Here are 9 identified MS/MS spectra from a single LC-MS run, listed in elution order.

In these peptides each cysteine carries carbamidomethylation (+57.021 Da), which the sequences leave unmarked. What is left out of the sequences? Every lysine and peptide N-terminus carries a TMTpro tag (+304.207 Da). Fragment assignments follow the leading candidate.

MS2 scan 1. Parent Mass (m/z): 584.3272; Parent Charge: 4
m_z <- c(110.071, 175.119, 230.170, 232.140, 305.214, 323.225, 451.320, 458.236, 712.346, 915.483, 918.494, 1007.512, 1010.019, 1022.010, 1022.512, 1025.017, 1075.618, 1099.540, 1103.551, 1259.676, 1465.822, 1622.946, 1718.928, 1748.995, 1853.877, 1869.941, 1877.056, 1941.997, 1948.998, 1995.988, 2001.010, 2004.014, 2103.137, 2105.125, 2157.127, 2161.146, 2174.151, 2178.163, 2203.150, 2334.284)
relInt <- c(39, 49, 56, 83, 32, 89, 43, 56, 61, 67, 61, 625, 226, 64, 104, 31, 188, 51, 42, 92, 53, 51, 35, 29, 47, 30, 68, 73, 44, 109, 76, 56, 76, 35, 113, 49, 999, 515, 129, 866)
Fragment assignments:
175.119	y1+
232.140	y2+
305.214	cleaved tag
458.236	y4+
712.346	b3+
1075.618	y7+
1259.676	b5+
1622.946	y9+
1748.995	b7+
1877.056	b8+
2103.137	b10+
2334.284	p+
Likeliest peptide: YEDKDGKQPEGR [90%]
Share of listed intensity explained: 30% | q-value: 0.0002 | Source protein: Aflatoxin B1 aldehyde reductase member 2 (Akr7a2, Q8CG45)

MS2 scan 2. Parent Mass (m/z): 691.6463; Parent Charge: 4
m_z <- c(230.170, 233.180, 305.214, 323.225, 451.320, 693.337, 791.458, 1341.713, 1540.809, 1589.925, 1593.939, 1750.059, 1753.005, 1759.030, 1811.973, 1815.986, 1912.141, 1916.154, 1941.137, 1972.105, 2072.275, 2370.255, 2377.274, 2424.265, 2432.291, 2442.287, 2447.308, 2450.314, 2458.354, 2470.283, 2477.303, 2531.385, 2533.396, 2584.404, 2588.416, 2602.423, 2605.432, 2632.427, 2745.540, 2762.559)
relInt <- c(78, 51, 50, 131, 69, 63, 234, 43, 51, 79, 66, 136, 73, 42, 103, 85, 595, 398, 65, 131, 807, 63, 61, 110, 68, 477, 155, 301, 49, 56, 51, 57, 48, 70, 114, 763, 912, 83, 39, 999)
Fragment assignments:
305.214	cleaved tag
451.320	y1+
693.337	b4+
791.458	y4+
1341.713	b7+
1540.809	b9+
Likeliest peptide: ESGDKSEAQKPNEK [90%]
Share of listed intensity explained: 7% | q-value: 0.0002 | Source protein: Hypoxia up-regulated protein 1 (Hyou1, Q63617)

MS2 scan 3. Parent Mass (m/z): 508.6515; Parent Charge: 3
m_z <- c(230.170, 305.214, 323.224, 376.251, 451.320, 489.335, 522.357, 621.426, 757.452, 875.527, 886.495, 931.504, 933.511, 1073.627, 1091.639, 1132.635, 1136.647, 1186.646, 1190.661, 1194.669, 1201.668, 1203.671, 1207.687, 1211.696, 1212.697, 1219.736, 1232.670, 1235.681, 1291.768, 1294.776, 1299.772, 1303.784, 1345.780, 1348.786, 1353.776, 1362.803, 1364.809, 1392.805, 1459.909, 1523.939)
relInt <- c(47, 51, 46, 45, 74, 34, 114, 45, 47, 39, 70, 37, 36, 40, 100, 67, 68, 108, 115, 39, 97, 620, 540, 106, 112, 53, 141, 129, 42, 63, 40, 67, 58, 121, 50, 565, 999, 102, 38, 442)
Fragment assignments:
305.214	cleaved tag
323.224	b3++
376.251	b1+
451.320	y1+
489.335	b2+
522.357	y2+
621.426	y3+
757.452	b4-NH3+
886.495	b5-NH3+
1073.627	b7+
1523.939	p+
Likeliest peptide: AIREEVAK [90%]
Share of listed intensity explained: 18% | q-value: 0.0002

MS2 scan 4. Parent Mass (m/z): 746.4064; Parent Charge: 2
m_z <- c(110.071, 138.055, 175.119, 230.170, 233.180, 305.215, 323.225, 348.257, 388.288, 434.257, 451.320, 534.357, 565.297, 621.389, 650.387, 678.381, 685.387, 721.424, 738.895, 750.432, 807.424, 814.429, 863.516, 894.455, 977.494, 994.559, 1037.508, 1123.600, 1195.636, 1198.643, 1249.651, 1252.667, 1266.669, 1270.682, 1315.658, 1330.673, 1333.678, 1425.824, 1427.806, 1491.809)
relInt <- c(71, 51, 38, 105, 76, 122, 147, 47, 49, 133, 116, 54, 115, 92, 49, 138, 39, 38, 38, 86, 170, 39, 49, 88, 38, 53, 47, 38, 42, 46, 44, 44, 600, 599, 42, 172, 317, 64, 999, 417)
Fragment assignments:
305.215	cleaved tag
434.257	b1+
451.320	y1+
534.357	y2-CH4SO+
565.297	b2+
621.389	y3-CH4SO+
650.387	a3+
678.381	b3+
685.387	y3+
750.432	y4-CH4SO+
807.424	b4+
814.429	y4+
863.516	y5-CH4SO+
894.455	b5+
977.494	b6-CH4SO+
994.559	y6-CH4SO+
1491.809	p+
Likeliest peptide: EMIESM(ox)K [99%]
Share of listed intensity explained: 33% | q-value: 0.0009 | Source protein: proton-translocating NAD(P)(+) transhydrogenase (Nnt, A0A8I6A0P0)

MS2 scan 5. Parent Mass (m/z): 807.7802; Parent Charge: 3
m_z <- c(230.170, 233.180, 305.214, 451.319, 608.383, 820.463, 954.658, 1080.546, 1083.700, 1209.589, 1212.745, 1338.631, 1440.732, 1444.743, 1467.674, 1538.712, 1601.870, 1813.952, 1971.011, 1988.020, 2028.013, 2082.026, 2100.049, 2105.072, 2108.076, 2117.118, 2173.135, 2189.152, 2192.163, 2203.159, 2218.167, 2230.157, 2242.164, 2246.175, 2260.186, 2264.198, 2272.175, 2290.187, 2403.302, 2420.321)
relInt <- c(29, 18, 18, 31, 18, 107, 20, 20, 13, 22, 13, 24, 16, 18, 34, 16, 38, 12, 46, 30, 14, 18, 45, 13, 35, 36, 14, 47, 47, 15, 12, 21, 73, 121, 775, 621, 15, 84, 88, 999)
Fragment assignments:
305.214	cleaved tag
451.319	y1+
608.383	b2+
820.463	b4+
954.658	y3+
1080.546	b6+
1083.700	y4+
1209.589	b7+
1212.745	y5+
1338.631	b8+
1467.674	b9+
1538.712	b10+
1601.870	y8+
1813.952	y10+
1971.011	b11+
Likeliest peptide: FRPDMEEEEAKK [90%]
Share of listed intensity explained: 12% | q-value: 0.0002 | Source protein: Proteasome subunit beta type-7 (Psmb7, Q9JHW0)

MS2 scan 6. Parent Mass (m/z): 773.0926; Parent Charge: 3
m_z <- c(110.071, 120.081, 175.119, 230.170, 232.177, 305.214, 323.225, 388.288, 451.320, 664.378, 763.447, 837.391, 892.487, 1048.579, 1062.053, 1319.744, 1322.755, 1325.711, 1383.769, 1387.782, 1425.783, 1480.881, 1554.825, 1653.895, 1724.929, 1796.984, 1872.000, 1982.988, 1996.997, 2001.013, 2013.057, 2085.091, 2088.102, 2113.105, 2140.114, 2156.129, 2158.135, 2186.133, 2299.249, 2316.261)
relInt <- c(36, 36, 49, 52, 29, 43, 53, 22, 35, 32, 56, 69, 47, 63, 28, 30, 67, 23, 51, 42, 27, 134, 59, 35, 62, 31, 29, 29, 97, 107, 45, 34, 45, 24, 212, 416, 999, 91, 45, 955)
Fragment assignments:
120.081	imm(F)
175.119	y1+
305.214	cleaved tag
664.378	y6+
763.447	y7+
837.391	b5+
892.487	y8+
1048.579	y10+
1425.783	b8+
1480.881	y11+
1554.825	b9+
1653.895	b10+
1724.929	b11+
1796.984	y14+
1872.000	b12+
Likeliest peptide: SENSDKGVEVAFLGTR [99%]
Share of listed intensity explained: 18% | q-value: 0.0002 | Source protein: Voltage-dependent calcium channel subunit alpha-2/delta-3 (Cacna2d3, Q8CFG5)

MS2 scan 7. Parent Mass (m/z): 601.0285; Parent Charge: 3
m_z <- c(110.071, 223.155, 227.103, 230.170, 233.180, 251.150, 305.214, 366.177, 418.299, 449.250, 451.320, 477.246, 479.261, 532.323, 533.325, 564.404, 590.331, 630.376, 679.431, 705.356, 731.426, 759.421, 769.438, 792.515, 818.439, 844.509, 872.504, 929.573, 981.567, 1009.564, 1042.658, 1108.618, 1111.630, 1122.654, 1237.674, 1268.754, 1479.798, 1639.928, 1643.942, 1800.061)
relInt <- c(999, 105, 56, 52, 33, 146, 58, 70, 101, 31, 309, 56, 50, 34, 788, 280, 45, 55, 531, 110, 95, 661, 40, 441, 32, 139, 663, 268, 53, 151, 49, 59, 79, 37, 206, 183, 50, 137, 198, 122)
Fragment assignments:
110.071	imm(H)
223.155	internal-LH-CO
227.103	internal-PE
251.150	internal-LH
305.214	cleaved tag
366.177	internal-HLD
418.299	b1+
451.320	y1+
477.246	internal-PELH
479.261	internal-LHLD
533.325	b2+
564.404	y2+
590.331	internal-PELHL
630.376	b3+
679.431	y3+
705.356	internal-PELHLD
731.426	a4+
759.421	b4+
792.515	y4+
844.509	a5+
872.504	b5+
929.573	y5+
981.567	a6+
1009.564	b6+
1042.658	y6+
1122.654	b7+
1237.674	b8+
1268.754	y8+
Likeliest peptide: LDPELHLDIK [99%]
Share of listed intensity explained: 89% | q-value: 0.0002 | Source protein: Interleukin enhancer-binding factor 2 (Ilf2, Q7TP98)

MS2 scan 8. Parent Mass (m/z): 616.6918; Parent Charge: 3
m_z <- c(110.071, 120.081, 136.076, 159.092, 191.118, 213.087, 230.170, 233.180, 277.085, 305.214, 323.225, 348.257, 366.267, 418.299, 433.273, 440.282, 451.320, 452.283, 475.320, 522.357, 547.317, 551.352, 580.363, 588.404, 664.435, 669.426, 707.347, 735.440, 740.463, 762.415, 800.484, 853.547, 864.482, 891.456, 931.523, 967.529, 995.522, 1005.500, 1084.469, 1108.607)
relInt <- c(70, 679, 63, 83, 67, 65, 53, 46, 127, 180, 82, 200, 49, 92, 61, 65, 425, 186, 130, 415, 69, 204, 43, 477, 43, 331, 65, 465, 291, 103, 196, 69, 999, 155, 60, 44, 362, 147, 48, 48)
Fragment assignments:
120.081	imm(F)
277.085	internal-M(ox)E
305.214	cleaved tag
418.299	b1+
451.320	y1+
475.320	b2+
522.357	y2+
588.404	b3+
669.426	y3+
735.440	b4+
740.463	y4+
800.484	b5-CH4SO+
853.547	y5+
864.482	b5+
931.523	b6-CH4SO+
967.529	a6+
995.522	b6+
1108.607	b7+
Likeliest peptide: LGLM(ox)EMIAFAK [99%]
Share of listed intensity explained: 73% | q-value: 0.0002

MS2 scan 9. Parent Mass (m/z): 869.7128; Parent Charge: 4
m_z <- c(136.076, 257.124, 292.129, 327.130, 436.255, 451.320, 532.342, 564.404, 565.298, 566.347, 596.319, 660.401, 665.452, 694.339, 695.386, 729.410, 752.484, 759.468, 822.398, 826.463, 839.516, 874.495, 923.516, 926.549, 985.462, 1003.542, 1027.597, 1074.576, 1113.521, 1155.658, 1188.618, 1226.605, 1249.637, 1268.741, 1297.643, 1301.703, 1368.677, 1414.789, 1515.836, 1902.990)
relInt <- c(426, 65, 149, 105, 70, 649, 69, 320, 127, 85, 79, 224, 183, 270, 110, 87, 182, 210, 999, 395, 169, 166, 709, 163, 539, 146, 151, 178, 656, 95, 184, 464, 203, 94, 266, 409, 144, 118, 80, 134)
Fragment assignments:
136.076	imm(Y)
257.124	internal-QQ
292.129	internal-QY
436.255	b1+
451.320	y1+
564.404	y2+
565.298	b2+
665.452	y3+
694.339	b3+
752.484	y4+
822.398	b4+
839.516	y5+
926.549	y6+
985.462	b5+
1027.597	y7+
1113.521	b6+
1155.658	y8+
1226.605	b7+
1268.741	y9+
1297.643	b8+
1368.677	b9+
Likeliest peptide: MEEQYQIAAQQDLQQVLQTSSSTLK [99%]
Share of listed intensity explained: 63% | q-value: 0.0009 | Source protein: Glypican 5 (Gpc5, A0ABK0LRH5)

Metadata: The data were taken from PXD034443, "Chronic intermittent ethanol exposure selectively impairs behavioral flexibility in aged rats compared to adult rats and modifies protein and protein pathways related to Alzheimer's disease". This one is from Rattus norvegicus. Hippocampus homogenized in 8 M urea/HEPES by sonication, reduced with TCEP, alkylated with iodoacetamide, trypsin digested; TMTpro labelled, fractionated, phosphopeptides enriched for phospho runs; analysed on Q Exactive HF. Conditions of this sample: material: hippocampus; time: aged (70 weeks old at start); tmt mix: ethanol gavage and water gavage rats; fraction: 1. The protease here was trypsin. Data acquired on Q Exactive HF.